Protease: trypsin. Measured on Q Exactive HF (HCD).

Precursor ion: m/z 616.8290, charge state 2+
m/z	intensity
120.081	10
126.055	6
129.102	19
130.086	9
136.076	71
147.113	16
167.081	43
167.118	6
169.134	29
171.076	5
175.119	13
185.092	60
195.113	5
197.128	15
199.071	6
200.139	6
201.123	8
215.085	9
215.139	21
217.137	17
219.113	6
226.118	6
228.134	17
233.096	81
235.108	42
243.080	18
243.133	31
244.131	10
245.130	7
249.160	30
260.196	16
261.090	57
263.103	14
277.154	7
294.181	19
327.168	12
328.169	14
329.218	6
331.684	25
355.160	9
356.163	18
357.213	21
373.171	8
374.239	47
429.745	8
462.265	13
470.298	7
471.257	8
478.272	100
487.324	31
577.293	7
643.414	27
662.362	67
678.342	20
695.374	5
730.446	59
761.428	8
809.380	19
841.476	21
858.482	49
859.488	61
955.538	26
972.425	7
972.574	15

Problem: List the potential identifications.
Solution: EMIESGVINLK [99%]

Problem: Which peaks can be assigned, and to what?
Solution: 129.102: y1-H2O; 130.086: y1-NH3; 147.113: y1; 200.139: IN-CO internal; 215.139: IE-CO internal; 217.137: MI-CO internal; 226.118: SGV-H2O internal; 228.134: IN internal; 233.096: a2; 243.080: b2-H2O; 243.133: IE internal; 244.131: SGV internal; 245.130: MI internal; 260.196: y2; 261.090: b2; 356.163: b3-H2O; 357.213: y3-NH3; 373.171: ESGV internal; 374.239: y3; 470.298: y4-NH3; 478.272: y9-NH3(2+); 487.324: y4; 643.414: y6; 730.446: y7; 841.476: y8-H2O; 859.488: y8; 955.538: y9-NH3; 972.574: y9

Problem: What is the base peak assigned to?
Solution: The ion at m/z 478.272 is y9-NH3(2+), corresponding to the last 9 residues (IESGVINLK), charge 2+ after loss of ammonia.

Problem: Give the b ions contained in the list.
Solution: b2.